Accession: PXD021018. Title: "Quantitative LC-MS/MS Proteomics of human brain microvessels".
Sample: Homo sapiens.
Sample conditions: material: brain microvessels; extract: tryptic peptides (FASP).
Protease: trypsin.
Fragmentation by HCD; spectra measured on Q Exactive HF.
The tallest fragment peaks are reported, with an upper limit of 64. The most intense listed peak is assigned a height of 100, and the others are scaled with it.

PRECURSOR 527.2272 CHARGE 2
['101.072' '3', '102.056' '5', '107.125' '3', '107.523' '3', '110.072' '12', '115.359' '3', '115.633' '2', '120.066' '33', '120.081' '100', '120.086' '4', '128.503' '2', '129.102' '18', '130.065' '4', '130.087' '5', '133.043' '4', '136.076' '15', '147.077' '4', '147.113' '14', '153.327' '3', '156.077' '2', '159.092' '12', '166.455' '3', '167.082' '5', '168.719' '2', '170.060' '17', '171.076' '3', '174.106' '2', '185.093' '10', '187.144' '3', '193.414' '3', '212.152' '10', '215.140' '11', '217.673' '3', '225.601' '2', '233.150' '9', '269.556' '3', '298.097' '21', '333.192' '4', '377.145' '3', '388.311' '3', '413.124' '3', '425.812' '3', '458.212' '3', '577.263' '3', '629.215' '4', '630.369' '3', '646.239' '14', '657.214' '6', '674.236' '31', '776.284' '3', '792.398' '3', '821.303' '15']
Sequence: C[Carbamidomethyl]HDNFFLT
Certainty: confident
Alternatives: nothing close
Elemental formula: C47H64N12O14S | Mass error: +1.2 ppm | Cleavages seen: 5 of 7 | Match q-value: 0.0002 | Protein match: Laminin subunit gamma-3 (LAMC3, Q9Y6N6) | Protein positions: 997-1004 | Peptide ends: one end was not made by the enzyme | Residues whose order the peaks leave open: C1-H2, N4-F5
Ions assigned:
102.06 y1-H2O
110.07 immonium H
120.07 y1
120.08 immonium F
133.04 a1
215.14 y2-H2O
233.15 y2
298.10 b2
377.15 DNF internal
413.12 b3
646.24 a5
657.21 b5-NH3
674.24 b5
821.30 b6